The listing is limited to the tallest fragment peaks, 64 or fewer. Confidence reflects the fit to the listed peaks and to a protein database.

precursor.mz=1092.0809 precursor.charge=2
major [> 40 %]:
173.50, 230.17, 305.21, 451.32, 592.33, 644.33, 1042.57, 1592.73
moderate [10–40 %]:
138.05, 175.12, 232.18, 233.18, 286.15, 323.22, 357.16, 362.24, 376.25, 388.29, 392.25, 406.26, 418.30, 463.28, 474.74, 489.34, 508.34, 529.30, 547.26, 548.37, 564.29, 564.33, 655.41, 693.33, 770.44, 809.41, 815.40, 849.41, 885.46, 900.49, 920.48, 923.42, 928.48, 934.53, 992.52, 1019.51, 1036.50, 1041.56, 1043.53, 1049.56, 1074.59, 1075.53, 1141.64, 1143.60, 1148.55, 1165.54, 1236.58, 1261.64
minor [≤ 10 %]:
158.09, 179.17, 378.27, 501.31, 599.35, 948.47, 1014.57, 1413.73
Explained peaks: 451.32 y1 +K[TMTpro], 508.34 y2 +G, 655.41 y3 +F, 770.44 y4 +D, 885.46 y5 +D, 1043.53 y7 +SA, 392.25 b1 +[TMTpro]-S, 529.30 b2 +H, 644.33 b3 +D, 815.40 b5 +GN, 928.48 b6 +L, 1041.56 b7 +L, 1413.73 b11, 501.31 a2, 900.49 a6, 305.21 tag ion
Top candidate: [TMTpro]-SHDGNLLVSADDFGK[TMTpro] (near certain, 99%)
PTMs: a TMTpro tag on the N-terminus and a TMTpro tag on K15 | Formula: C83[13C]14H153N21[15N]4O31 | Calculated mass: 2182.1515 Da | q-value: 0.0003 | Source protein: Echinoderm microtubule-associated protein-like 2 (Eml2, Q6P6T4) | Residues: 582-596 | Taxon: Rattus norvegicus | Order not fixed by the main ion series: G4-N5, S9-A10
Another precursor seems to contribute: [TMTpro]-TGEPC[Carbamidomethyl]VAELTEENFQR/2 at m/z 1092.53, with 175.12 y1, 463.28 b2, 564.29 y4, 592.33 b3, 693.33 y5, 849.41 b5, 923.42 y7, 948.47 b6, 1019.51 b7, 1036.50 y8, 1148.55 b8, 1165.54 y9, 1236.58 y10, 1261.64 b9, 1592.73 y13

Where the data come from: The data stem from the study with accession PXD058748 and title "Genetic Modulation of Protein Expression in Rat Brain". Species: Rattus norvegicus. Proteolysis: trypsin. Instrument = Orbitrap Fusion; fragmentation = HCD.